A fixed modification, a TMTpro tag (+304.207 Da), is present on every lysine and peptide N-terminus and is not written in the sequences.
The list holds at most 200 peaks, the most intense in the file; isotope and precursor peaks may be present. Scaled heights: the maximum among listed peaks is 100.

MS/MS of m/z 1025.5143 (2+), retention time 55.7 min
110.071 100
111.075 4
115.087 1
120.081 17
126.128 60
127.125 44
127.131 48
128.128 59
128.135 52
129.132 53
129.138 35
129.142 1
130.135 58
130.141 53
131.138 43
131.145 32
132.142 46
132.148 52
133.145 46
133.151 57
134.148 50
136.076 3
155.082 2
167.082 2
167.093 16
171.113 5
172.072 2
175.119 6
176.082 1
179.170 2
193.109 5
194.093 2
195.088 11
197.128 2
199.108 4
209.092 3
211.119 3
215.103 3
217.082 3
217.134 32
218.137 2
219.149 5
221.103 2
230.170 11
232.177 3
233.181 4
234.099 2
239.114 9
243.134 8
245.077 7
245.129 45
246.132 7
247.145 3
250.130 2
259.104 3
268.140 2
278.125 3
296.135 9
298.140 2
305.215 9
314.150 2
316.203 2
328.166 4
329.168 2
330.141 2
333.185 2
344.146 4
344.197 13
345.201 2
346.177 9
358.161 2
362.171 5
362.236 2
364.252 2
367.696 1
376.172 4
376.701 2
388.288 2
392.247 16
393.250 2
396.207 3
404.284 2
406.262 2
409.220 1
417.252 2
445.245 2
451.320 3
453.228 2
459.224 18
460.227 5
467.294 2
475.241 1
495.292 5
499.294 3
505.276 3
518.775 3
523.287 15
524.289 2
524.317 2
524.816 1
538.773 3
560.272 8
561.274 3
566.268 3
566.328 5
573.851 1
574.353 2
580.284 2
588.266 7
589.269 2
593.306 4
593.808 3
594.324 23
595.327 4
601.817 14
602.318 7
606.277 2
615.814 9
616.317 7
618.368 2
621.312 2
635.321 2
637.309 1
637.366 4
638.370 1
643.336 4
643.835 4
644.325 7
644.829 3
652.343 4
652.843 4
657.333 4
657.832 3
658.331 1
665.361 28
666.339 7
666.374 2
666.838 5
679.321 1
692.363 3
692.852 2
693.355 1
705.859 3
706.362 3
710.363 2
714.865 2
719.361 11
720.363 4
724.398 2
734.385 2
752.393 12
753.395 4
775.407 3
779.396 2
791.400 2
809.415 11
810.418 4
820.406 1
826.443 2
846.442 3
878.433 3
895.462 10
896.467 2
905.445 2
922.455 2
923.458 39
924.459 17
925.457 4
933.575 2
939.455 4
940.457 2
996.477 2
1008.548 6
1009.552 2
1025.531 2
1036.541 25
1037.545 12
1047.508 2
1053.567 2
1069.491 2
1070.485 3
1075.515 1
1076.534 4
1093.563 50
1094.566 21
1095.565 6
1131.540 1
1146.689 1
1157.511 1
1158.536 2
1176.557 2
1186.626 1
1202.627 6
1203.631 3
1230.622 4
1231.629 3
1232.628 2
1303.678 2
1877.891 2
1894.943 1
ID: SMAASGNLGHTPFVDEL
Match confidence: very strong
Other possibilities: none
PTMs: only the fixed ones
Formula: C83[13C]7H141N21[15N]2O29S
Calculated monoisotopic mass: 2049.0162 Da
Precursor mass error: -1.0 ppm
Intensity explained: 88%
Bonds covered: 14 of 16
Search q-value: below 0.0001
Protein: Cytochrome b-c1 complex subunit 2, mitochondrial (UQCRC2, P22695)
Residues: 437-453
Stretches of unproven order: D15-L17
Fragment annotation:
* 110.071 = immonium H
* 111.075 = immonium H isotope
* 120.081 = immonium F
* 126.128 = reporter ion
* 127.125 = reporter ion
* 127.131 = reporter ion
* 128.128 = reporter ion
* 128.135 = reporter ion
* 129.132 = reporter ion
* 129.138 = reporter ion
* 129.142 = reporter ion
* 130.135 = reporter ion
* 130.141 = reporter ion
* 131.138 = reporter ion
* 131.145 = reporter ion
* 132.142 = reporter ion
* 132.148 = reporter ion
* 133.145 = reporter ion
* 133.151 = reporter ion
* 134.148 = reporter ion
* 167.093 = internal GH-CO
* 171.113 = internal LG
* 172.072 = internal GN
* 195.088 = internal GH
* 199.108 = internal TP
* 211.119 = internal HT-CO
* 215.103 = internal VD
* 217.082 = internal DE-CO
* 217.134 = internal PF-CO
* 218.137 = internal PF-CO isotope
* 219.149 = internal FV-CO
* 221.103 = internal HT-H2O
* 239.114 = internal HT
* 243.134 = y2-H2O
* 245.077 = internal DE
* 245.129 = internal PF
* 246.132 = internal PF isotope
* 247.145 = internal FV
* 259.104 = internal SGN
* 278.125 = internal GHT-H2O
* 296.135 = internal GHT
* 305.215 = tag ion
* 328.166 = internal TPF-H2O
* 329.168 = internal TPF-H2O isotope
* 330.141 = internal ASGN
* 344.146 = internal VDE
* 344.197 = internal PFV
* 345.201 = internal PFV isotope
* 346.177 = internal TPF
* 358.161 = y3-H2O
* 362.171 = internal FVD
* 364.252 = a1
* 376.172 = y3
* 392.247 = b1
* 393.250 = b1 isotope
* 409.220 = internal LGHT
* 445.245 = internal TPFV
* 459.224 = internal PFVD
* 460.227 = internal PFVD isotope
* 475.241 = y4
* 495.292 = a2
* 505.276 = b2-H2O
* 523.287 = b2
* 524.289 = b2 isotope
* 566.328 = a3
* 588.266 = internal PFVDE
* 589.269 = internal PFVDE isotope
* 594.324 = b3
* 595.327 = b3 isotope
* 615.814 = b10²⁺
* 616.317 = b10²⁺ isotope
* 621.312 = y11²⁺
* 637.366 = a4
* 638.370 = a4 isotope
* 657.333 = b11-H2O²⁺
* 657.832 = b11-H2O²⁺ isotope
* 658.331 = b11-H2O²⁺ 2nd isotope
* 665.361 = b4
* 666.339 = b11²⁺
* 666.838 = b11²⁺ isotope
* 705.859 = b12-H2O²⁺
* 706.362 = b12-H2O²⁺ isotope
* 714.865 = b12²⁺
* 719.361 = y6
* 720.363 = y6 isotope
* 724.398 = a5
* 734.385 = b5-H2O
* 752.393 = b5
* 753.395 = b5 isotope
* 779.396 = b13-H2O²⁺
* 791.400 = b6-H2O
* 809.415 = b6
* 810.418 = b6 isotope
* 820.406 = y7
* 895.462 = a7
* 896.467 = a7 isotope
* 905.445 = b7-H2O
* 923.458 = b7
* 924.459 = b7 isotope
* 925.457 = b7 2nd isotope
* 939.455 = y8-H2O
* 940.457 = y8-H2O isotope
* 996.477 = y9-H2O
* 1008.548 = a8
* 1009.552 = a8 isotope
* 1036.541 = b8
* 1037.545 = b8 isotope
* 1076.534 = b9-NH3
* 1093.563 = b9
* 1094.566 = b9 isotope
* 1095.565 = b9 2nd isotope
* 1202.627 = a10
* 1203.631 = a10 isotope
* 1230.622 = b10
* 1231.629 = b10 isotope
* 1232.628 = b10 2nd isotope

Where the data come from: The sample comes from Homo sapiens. Sample details: strain: LNCaP; material: nuclear lysate. The peptides result from digestion with trypsin. The instrument in this experiment was Orbitrap Exploris 480; ions were fragmented by HCD.